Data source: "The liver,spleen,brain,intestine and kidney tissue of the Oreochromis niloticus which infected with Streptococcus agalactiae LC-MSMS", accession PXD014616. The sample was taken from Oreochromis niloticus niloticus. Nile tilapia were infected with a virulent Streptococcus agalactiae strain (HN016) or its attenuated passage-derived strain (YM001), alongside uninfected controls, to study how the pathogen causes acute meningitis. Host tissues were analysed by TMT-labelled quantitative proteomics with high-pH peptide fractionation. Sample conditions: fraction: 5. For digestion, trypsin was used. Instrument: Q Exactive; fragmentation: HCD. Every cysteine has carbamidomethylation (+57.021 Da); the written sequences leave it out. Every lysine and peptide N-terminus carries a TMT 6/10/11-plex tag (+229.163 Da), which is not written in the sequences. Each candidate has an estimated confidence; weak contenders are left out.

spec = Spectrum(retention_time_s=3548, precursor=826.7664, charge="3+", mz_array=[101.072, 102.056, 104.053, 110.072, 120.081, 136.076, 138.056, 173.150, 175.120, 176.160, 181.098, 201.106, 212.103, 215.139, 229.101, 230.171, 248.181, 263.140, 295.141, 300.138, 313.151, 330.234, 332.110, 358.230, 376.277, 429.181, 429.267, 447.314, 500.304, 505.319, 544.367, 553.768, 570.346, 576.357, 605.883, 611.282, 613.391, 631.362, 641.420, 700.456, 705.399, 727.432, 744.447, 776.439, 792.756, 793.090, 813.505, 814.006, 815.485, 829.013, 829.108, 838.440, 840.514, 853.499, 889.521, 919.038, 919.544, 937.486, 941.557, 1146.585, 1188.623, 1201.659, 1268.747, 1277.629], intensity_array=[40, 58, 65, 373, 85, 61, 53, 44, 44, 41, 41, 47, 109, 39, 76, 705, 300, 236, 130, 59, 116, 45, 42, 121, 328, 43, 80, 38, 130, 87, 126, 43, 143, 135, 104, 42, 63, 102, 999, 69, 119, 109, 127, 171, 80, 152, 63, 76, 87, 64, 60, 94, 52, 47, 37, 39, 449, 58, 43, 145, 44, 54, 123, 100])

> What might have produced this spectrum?
1. TQTAIASEDMPNTLAEAEK [0.99]

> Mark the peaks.
101.072 imm(Q)
102.056 imm(E)
104.053 imm(M)
230.171 cleaved tag
295.141 int(PNT-H2O)
313.151 int(PNT)
332.110 int(SED)
376.277 y1
505.319 y2
576.357 y3
631.362 b4
705.399 y4
744.447 b5
776.439 y5
815.485 b6
889.521 y6
1146.585 b9
1201.659 y9
1277.629 b10

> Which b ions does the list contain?
b4, b5, b6, b9 and b10.

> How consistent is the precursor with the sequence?
The m/z calculates to 826.7648, so the error is +2.0 ppm.